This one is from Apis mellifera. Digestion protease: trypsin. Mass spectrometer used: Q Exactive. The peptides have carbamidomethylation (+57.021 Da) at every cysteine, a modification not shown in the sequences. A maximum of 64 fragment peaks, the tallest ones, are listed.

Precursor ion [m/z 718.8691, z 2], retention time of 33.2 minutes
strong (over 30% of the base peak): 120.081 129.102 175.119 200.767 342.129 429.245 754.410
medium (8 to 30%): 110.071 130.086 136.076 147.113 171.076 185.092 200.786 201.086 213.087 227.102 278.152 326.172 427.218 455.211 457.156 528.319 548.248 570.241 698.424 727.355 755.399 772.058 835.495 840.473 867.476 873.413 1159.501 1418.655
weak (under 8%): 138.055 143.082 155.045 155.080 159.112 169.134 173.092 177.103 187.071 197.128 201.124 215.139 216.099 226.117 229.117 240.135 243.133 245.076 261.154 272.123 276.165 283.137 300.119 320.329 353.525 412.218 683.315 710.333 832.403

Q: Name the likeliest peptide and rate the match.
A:
1) IDPDEIPEVPANK - very strong, 99%

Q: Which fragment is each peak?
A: 129.102 y1-H2O, 130.086 y1-NH3, 147.113 y1, 201.124 a2, 229.117 b2, 261.154 y2, 326.172 b3, 342.129 int PDE, 412.218 y4-NH3, 429.245 y4, 455.211 int PDEI, 457.156 int DPDE, 528.319 y5, 570.241 b5, 683.315 b6, 754.410 y7, 867.476 y8

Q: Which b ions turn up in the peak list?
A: b2, b3, b5 and b6.

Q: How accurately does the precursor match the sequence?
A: The mass error is +2.9 ppm, as the calculated m/z is 718.8670.

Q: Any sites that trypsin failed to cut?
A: Missed cleavages: none.